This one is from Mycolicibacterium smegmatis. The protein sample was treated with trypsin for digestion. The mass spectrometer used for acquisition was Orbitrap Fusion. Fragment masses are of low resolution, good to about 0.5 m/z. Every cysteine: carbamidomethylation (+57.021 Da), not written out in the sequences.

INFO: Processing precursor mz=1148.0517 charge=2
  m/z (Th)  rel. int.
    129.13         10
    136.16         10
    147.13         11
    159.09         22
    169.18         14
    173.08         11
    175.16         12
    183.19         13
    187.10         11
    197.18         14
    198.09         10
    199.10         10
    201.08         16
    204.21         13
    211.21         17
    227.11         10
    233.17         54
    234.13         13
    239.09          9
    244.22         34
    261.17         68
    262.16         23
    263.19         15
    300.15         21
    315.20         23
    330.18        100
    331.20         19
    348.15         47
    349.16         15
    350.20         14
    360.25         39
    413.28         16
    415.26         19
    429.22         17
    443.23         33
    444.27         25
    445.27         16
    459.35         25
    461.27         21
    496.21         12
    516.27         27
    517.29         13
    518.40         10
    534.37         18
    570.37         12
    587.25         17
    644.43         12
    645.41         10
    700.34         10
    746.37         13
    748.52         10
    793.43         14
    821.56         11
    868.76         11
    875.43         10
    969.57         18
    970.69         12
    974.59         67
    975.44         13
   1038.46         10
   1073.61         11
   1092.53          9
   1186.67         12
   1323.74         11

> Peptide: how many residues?
Number of residues: 21.

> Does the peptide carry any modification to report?
Yes, modified as follows: oxidation on M3.

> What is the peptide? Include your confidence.
EAM[Oxidation]WLSFDSDQPTALQVGVGK 98%

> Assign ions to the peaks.
| m/z | ion |
|---|---|
| 330.18 | b3-H2O |
| 974.59 | y18 2+ |
| 348.15 | b3 |
| 360.25 | y4 |
| 516.27 | b4-H2O |
| 459.35 | y5 |
| 159.09 | imm W |
| 534.37 | b4 |
| 969.57 | y10 |
| 587.25 | y6 |
| 201.08 | b2 |
| 204.21 | y2 |
| 183.19 | b2-H2O |
| 970.69 | y10 isotope |
| 570.37 | y6-NH3 |
| 147.13 | y1 |
| 187.10 | y2-NH3 |
| 173.08 | a2 |
| 700.34 | y7 |
| 129.13 | y1-H2O |